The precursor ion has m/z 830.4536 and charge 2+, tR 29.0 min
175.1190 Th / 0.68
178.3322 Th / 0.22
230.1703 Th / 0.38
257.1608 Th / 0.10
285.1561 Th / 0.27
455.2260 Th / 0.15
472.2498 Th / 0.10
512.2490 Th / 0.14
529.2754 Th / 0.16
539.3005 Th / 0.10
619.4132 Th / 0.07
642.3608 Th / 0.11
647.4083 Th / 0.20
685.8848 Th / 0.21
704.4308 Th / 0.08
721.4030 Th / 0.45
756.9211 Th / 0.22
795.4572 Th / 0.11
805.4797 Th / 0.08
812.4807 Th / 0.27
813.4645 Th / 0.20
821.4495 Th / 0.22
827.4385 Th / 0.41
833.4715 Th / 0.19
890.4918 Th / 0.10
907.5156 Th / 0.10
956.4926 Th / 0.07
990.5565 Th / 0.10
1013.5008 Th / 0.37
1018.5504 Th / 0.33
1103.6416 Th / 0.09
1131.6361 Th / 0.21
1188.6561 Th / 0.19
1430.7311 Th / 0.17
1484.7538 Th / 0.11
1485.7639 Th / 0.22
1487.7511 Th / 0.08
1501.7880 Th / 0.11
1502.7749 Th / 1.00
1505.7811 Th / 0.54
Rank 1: FAAK(+229.16)GEGQLGPAER
P(correct): 0.99
Modified residues: a TMT 6/10/11-plex tag on K4
Theoretical neutral mass: 1658.8943 Da
Intensity explained: 59%
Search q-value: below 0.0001
From protein: Elongation factor 2 (EEF2, P13639)
Protein positions: 236-249
Protein's organism: Homo sapiens
Measured neutral mass: 1658.893 Da
Order not shown by the fragments: P11-E13
Marked peaks:
* 175.1190 = y1
* 472.2498 = y4
* 529.2754 = y5
* 642.3608 = y6
* 827.4385 = y8
* 1013.5008 = y10
* 685.8848 = y11²⁺
* 721.4030 = y12²⁺
* 756.9211 = y13²⁺
* 647.4083 = b4
* 704.4308 = b5
* 833.4715 = b6
* 890.4918 = b7
* 1018.5504 = b8
* 1131.6361 = b9
* 1188.6561 = b10
* 455.2260 = y4-NH3
* 512.2490 = y5-NH3
* 619.4132 = a4
* 805.4797 = a6
* 990.5565 = a8
* 1103.6416 = a9
* 821.4495 = parent-H2O²⁺
* 230.1703 = intact tag

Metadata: Sample organism: Homo sapiens. Experimental condition: material: cultured cells. The protein sample was treated with trypsin for digestion. Fragmentation by HCD; spectra measured on Orbitrap Fusion Lumos.